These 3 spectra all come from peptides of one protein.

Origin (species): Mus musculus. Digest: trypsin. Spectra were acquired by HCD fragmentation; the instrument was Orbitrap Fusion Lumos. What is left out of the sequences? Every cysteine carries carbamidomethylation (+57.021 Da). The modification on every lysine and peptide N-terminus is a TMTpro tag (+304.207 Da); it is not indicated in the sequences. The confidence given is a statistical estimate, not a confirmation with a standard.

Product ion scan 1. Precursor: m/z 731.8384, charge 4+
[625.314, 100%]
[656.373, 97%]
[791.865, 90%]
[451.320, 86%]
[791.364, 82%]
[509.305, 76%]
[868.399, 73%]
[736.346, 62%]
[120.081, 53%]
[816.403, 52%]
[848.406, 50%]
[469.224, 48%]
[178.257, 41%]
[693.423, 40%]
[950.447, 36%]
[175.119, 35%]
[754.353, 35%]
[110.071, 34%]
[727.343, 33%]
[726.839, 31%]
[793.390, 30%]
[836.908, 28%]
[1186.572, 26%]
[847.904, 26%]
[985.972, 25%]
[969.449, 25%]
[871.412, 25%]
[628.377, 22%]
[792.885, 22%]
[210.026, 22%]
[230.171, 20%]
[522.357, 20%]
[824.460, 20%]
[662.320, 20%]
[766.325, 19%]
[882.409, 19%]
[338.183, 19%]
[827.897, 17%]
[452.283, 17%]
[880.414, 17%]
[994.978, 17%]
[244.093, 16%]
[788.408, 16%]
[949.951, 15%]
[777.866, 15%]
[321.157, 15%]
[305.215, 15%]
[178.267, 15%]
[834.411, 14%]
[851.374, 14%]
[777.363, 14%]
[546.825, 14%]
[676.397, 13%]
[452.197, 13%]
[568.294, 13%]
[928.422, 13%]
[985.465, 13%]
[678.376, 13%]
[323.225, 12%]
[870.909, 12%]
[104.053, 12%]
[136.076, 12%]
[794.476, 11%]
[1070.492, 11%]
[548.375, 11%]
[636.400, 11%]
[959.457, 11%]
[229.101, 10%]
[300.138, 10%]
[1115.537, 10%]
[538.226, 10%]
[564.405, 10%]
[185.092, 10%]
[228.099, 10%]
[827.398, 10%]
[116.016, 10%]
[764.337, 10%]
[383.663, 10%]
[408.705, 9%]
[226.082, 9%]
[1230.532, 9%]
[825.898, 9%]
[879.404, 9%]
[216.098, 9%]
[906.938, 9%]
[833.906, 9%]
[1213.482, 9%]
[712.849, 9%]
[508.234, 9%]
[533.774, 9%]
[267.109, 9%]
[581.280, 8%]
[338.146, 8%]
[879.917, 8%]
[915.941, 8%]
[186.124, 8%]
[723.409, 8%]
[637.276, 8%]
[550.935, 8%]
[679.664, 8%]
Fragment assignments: 175.119 y1, 338.183 y2, 469.224 y3, 568.294 y4, 625.314 y5, 754.353 y6, 868.399 y7, 969.449 y8, 1070.492 y9, 1230.532 y10, 452.283 b1, 509.305 b2, 656.373 b3, 816.403 b4, 1115.537 b7, 1186.572 b8, 662.320 b9^2+, 726.839 b10^2+, 791.364 b11^2+, 847.904 b12^2+, 321.157 y2-17, 452.197 y3-17, 736.346 y6-18, 851.374 y7-17, 628.377 a3, 788.408 a4, 216.098 internal TN, 226.082 internal NE-18, 229.101 internal PM, 244.093 internal NE, 267.109 internal HE, 300.138 internal PMA, 338.146 internal AHE, 508.234 internal PMAAH, 637.276 internal PMAAHE, 104.053 M immonium, 110.071 H immonium, 120.081 F immonium, 136.076 Y immonium, 305.215 intact tag, 727.343 b10^2+ 13C, 791.865 b11^2+ 13C, 848.406 b12^2+ 13C
Proposed sequence: FGFCPMAAHEEICTTNEGVMYR
Est. probability: 99%

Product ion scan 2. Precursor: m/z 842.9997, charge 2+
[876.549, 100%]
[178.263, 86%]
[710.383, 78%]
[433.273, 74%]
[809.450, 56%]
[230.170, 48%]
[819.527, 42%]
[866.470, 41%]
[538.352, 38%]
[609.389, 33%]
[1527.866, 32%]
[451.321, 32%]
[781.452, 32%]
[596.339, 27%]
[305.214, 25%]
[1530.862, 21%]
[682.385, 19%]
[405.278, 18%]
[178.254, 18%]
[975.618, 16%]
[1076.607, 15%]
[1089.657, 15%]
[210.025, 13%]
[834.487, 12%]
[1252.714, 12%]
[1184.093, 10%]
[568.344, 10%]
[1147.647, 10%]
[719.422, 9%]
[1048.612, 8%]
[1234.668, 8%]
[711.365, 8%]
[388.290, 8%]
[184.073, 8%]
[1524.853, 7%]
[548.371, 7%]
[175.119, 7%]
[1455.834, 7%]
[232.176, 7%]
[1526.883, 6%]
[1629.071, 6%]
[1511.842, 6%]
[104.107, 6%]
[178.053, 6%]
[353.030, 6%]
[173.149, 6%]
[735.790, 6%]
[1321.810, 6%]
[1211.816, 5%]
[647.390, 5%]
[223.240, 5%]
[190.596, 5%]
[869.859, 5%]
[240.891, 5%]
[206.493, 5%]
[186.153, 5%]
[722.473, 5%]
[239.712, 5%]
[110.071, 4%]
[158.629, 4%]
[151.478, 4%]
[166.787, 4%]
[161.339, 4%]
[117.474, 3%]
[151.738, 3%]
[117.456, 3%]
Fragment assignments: 451.321 y1, 538.352 y2, 609.389 y3, 722.473 y4, 819.527 y5, 876.549 y6, 975.618 y7, 1089.657 y8, 1252.714 y9, 433.273 b1, 596.339 b2, 710.383 b3, 809.450 b4, 866.470 b5, 1076.607 b7, 1147.647 b8, 1234.668 b9, 405.278 a1, 568.344 a2, 682.385 a3, 781.452 a4, 1048.612 a7, 834.487 parent-17^2+, 305.214 intact tag
Proposed sequence: QYNVGPLASK
Est. probability: 99%

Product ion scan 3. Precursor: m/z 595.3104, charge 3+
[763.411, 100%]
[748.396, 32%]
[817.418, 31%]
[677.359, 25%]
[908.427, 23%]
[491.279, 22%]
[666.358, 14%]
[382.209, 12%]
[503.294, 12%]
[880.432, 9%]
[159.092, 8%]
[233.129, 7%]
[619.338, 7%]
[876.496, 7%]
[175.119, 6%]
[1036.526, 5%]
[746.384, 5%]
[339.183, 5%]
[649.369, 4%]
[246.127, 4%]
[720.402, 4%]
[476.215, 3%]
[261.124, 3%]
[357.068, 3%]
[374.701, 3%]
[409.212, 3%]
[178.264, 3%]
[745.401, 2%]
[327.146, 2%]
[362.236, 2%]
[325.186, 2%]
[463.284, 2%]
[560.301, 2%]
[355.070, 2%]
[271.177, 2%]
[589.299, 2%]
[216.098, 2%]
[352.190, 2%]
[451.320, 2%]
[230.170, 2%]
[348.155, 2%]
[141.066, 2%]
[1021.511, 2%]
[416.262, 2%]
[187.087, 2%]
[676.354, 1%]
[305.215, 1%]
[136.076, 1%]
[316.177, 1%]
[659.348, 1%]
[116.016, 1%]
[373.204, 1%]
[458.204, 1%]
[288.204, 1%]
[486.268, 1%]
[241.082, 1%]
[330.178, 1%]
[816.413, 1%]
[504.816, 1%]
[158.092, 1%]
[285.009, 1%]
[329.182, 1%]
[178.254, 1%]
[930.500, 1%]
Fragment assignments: 175.119 y1, 288.204 y2, 416.262 y3, 503.294 y4, 666.358 y5, 763.411 y6, 382.209 y6^2+, 876.496 y7, 1036.526 y8, 362.236 b1, 491.279 b2, 677.359 b3, 748.396 b4, 908.427 b5, 1021.511 b6, 158.092 y1-17, 271.177 y2-17, 486.268 y4-17, 745.401 y6-18, 746.384 y6-17, 373.204 y6-18^2+, 659.348 b3-18, 463.284 a2, 649.369 a3, 720.402 a4, 880.432 a5, 216.098 internal SQ, 233.129 internal PY-28, 261.124 internal PY, 329.182 internal SQL, 348.155 internal PYS, 476.215 internal PYSQ, 589.299 internal PYSQL, 136.076 Y immonium, 159.092 W immonium, 305.215 intact tag
Proposed sequence: GEWACIPYSQLR
Est. probability: 99%

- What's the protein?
  Fibronectin (Fn1, P11276).